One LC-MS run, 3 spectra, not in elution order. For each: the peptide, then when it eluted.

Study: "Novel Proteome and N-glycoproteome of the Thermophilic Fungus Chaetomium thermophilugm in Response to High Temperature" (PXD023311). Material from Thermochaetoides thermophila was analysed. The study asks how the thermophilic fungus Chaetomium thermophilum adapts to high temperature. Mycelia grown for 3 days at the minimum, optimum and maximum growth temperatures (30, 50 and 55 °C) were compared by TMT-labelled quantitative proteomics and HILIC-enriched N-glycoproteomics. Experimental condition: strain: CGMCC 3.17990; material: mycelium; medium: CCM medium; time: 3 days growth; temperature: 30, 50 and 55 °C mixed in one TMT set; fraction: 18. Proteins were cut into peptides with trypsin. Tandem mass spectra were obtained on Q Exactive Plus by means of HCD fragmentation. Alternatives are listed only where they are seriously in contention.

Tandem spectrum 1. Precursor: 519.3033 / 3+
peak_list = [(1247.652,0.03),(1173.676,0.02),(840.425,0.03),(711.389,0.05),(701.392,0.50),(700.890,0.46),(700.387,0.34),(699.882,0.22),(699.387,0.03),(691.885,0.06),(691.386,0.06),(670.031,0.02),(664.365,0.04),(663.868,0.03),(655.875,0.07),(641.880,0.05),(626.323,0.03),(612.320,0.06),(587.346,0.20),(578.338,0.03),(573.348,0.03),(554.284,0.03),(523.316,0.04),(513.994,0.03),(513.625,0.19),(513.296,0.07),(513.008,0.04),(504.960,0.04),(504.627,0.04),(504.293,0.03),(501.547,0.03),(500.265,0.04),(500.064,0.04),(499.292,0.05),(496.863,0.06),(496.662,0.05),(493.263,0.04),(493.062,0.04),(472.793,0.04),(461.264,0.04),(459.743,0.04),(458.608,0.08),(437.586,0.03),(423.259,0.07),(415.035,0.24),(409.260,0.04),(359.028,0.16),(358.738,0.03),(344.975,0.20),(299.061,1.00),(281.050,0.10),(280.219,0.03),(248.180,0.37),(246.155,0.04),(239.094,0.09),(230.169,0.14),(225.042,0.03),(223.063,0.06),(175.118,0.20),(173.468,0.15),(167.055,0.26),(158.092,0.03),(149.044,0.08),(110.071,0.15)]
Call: (+229.16)-K(+229.16)Q(+0.98)EVTQHAR (confident)
Marked peaks: 587.346 is b6 2+, 175.118 is y1, 513.625 is precursor-NH3 3+, 110.071 is imm H, 230.169 is whole tag, 655.875 is b7 2+, 513.296 is precursor-H2O 3+, 423.259 is b3 2+, 691.885 is b8 2+ M+1, 691.386 is b8 2+, 612.320 is y5, 711.389 is y6, 472.793 is b4 2+, 246.155 is y2, 523.316 is b5 2+, 493.263 is y4-H2O, 358.738 is b2 2+, 578.338 is b6-H2O 2+, 840.425 is y7, 158.092 is y1-NH3, 1173.676 is b6
Eluted at 7.3 min

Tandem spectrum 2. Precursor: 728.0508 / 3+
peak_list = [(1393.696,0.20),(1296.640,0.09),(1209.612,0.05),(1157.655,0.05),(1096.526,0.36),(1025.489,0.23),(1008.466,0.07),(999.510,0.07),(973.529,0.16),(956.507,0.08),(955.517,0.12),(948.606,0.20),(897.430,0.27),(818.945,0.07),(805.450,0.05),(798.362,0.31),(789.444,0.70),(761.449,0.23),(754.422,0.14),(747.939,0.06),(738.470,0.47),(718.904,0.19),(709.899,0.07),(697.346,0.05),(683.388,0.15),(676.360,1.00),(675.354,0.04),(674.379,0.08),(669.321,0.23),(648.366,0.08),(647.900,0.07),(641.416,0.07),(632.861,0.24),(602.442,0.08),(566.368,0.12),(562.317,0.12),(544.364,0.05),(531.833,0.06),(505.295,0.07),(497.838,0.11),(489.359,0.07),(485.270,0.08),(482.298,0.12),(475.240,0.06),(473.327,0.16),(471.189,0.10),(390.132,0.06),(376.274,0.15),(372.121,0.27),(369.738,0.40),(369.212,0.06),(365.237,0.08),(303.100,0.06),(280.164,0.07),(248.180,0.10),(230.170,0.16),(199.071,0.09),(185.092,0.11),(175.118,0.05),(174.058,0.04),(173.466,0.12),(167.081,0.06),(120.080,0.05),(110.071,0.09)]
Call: (+229.16)-FGAGNIPSIAQVEGHNWR (confident)
Marked peaks: 676.360 is b5, 789.444 is b6, 1096.526 is y9, 798.362 is y6, 897.430 is y7, 669.321 is y5, 1025.489 is y8, 761.449 is a6, 1393.696 is y12, 973.529 is b8, 230.170 is whole tag, 955.517 is b8-H2O, 562.317 is b4, 185.092 is internal-PS, 110.071 is imm H, 1296.640 is y11, 956.507 is b8-NH3, 648.366 is a5, 1008.466 is y8-NH3, 505.295 is b3, 167.081 is internal-PS-H2O, 475.240 is y3, 369.212 is internal-PSIA, 1157.655 is b10, 175.118 is y1, 1209.612 is y10, 697.346 is y12 2+, 120.080 is imm F
Eluted at 26.6 min

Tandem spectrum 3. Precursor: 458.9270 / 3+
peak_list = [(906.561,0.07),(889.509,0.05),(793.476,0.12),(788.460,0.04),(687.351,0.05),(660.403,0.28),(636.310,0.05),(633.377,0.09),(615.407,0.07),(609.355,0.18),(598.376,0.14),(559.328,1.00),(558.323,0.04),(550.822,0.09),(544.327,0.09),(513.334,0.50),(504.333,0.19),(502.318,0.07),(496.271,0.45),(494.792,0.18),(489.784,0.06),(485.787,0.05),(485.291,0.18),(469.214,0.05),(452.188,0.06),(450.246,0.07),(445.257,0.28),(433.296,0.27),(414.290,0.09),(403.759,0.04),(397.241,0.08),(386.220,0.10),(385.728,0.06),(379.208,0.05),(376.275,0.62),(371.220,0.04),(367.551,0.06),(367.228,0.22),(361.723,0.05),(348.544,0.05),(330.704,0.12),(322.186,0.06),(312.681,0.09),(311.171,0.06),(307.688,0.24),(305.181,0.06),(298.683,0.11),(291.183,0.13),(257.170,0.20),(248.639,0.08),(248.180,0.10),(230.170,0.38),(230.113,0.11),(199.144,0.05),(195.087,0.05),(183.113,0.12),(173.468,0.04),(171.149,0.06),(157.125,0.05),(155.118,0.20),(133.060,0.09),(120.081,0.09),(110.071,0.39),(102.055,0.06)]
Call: (+229.16)-HEIIALHGAAN (confident)
Marked peaks: 496.271 is b2, 110.071 is imm H, 230.170 is whole tag, 367.228 is b1, 609.355 is b3, 793.476 is b5, 133.060 is y1, 550.822 is b8 2+, 248.639 is b2 2+, 397.241 is b5 2+, 906.561 is b6, 452.188 is y5-NH3, 305.181 is b3 2+, 102.055 is imm E, 322.186 is internal-ALH, 636.310 is y7-NH3, 379.208 is internal-ALHG, 361.723 is b4 2+, 469.214 is y5
Eluted at 13.3 min